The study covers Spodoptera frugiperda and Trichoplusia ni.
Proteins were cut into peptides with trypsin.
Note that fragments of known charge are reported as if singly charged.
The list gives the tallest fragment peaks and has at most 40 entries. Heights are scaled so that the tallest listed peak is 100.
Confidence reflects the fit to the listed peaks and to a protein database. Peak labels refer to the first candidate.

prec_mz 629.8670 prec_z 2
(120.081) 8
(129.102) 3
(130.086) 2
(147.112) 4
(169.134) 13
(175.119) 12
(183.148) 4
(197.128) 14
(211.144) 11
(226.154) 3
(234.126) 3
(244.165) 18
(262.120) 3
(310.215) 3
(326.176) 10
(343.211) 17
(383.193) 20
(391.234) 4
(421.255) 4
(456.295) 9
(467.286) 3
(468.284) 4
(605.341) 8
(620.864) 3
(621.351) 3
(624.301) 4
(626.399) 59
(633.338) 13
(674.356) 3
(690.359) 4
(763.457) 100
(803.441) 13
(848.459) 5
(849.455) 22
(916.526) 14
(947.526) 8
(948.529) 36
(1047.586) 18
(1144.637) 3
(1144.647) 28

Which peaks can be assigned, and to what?
175.119 -> y1+ | 343.211 -> y3+ | 456.295 -> y4+ | 626.399 -> y6+ | 763.457 -> y7+ | 467.286 -> y9++ | 326.176 -> b3+ | 383.193 -> b4+ | 633.338 -> b6+ | 690.359 -> b7+ | 803.441 -> b8+ | 916.526 -> b9+ | 605.341 -> a6+ | 620.864 -> precursor-H2O++ | 621.351 -> precursor-NH3++ | 183.148 -> LP-CO internal | 211.144 -> LP internal | 421.255 -> LGIH internal

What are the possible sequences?
(-17.03)-QTLGIHGLLPAR - 99%

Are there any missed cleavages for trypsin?
None.

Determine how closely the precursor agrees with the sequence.
Referenced to the computed m/z of 629.8670, the error is +0.1 ppm.

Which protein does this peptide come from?
Malic enzyme (LOC118269578, A0A9R0D596, Spodoptera frugiperda), residues 121 to 132 (shared; other genes: 2).